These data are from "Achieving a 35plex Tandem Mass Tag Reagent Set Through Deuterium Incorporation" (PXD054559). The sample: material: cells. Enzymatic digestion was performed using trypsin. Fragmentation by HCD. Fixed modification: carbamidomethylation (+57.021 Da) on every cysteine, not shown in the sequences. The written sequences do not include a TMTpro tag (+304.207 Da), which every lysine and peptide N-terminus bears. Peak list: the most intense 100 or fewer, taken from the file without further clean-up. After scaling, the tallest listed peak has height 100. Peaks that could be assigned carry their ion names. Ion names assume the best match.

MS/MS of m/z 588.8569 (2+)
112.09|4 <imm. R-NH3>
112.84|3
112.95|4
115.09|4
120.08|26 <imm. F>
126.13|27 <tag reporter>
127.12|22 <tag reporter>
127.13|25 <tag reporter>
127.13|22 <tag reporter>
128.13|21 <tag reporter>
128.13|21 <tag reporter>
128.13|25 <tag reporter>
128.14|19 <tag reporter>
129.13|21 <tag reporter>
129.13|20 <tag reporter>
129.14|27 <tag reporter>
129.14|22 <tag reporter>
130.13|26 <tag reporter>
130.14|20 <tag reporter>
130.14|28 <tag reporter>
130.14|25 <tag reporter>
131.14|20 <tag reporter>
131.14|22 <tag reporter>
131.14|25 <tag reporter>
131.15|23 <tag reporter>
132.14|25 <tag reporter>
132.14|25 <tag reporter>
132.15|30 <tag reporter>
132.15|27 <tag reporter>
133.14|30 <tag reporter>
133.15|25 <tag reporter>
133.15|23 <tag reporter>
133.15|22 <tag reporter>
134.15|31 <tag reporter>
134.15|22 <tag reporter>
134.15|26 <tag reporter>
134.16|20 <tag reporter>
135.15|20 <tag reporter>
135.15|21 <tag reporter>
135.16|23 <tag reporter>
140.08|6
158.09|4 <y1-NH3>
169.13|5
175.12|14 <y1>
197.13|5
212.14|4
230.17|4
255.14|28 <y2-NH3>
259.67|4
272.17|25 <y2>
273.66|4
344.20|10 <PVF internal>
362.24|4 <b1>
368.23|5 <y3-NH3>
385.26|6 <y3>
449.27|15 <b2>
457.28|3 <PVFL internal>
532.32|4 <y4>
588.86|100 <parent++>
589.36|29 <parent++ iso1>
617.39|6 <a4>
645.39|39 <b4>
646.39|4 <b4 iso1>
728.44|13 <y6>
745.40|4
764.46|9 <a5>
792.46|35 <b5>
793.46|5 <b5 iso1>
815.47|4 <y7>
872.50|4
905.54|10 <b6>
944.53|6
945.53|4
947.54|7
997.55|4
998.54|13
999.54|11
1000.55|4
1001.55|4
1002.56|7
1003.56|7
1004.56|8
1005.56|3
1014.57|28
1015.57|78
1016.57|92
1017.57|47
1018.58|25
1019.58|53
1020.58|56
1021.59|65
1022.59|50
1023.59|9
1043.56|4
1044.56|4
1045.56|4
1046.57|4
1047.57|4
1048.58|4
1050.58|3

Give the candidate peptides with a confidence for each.
GSPVFLPR
Probability: 0.99

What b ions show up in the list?
b1, b2, b4, b5 and b6.